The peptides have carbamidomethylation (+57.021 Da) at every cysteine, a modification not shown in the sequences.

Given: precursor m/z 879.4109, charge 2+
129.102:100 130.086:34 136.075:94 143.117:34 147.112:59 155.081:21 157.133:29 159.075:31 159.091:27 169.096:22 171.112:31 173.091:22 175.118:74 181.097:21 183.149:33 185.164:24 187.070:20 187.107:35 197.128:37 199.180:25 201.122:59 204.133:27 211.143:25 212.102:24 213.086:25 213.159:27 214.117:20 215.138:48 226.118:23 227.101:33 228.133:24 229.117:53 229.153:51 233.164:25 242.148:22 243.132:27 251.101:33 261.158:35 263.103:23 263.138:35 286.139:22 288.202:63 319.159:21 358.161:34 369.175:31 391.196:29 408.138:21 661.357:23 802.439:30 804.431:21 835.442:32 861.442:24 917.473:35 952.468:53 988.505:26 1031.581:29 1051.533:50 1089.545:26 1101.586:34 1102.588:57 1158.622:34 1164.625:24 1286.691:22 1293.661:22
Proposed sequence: N(+0.98)AN(+0.98)YEIVYQSLAEGGK
Confidence: good, 95%
Error: -4.7 ppm
Share of listed intensity explained: 29%
Cleavages seen: 8 of 15
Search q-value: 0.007
Fragment matches:
- 129.102: y1-H2O
- 130.086: y1-NH3
- 136.075: immonium Y
- 147.112: y1
- 159.075: a2
- 187.070: b2
- 187.107: y2-NH3
- 204.133: y2
- 261.158: y3
- 391.196: VYQ internal
- 408.138: N(+0.98)YE internal
- 952.468: y9
- 1051.533: y10
- 1164.625: y11
- 1293.661: y12

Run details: The proteins were cleaved with trypsin. Instrument: Q Exactive Plus (fragmentation by HCD).